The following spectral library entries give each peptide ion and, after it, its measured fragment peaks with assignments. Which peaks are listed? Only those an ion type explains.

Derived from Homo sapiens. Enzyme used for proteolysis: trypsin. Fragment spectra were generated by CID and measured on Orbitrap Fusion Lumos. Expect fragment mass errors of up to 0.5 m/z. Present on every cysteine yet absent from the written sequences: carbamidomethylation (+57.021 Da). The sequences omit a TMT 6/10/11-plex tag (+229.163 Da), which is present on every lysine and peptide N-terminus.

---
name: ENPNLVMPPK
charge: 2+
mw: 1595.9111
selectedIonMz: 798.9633
masses: [331.19, 359.19, 376.28, 445.22, 473.26, 570.38, 684.35, 701.48, 769.42, 789.85, 868.52, 896.50, 913.58, 1027.49, 1124.63, 1238.61, 1239.51]
heights: [0.02, 0.08, 0.34, 0.03, 0.29, 0.99, 0.16, 0.40, 0.13, 0.10, 0.04, 0.48, 0.05, 1.00, 0.22, 0.08, 0.02]
assignment: ["a1", "b1", "y1", "a2", "b2 or y2", "y3", "b4", "y4", "a5", "prec-H2O++", "a6", "b6", "y6", "y7 or b7", "y8 or b8", "y9", "y9 13C"]
Chance of being right: 0.99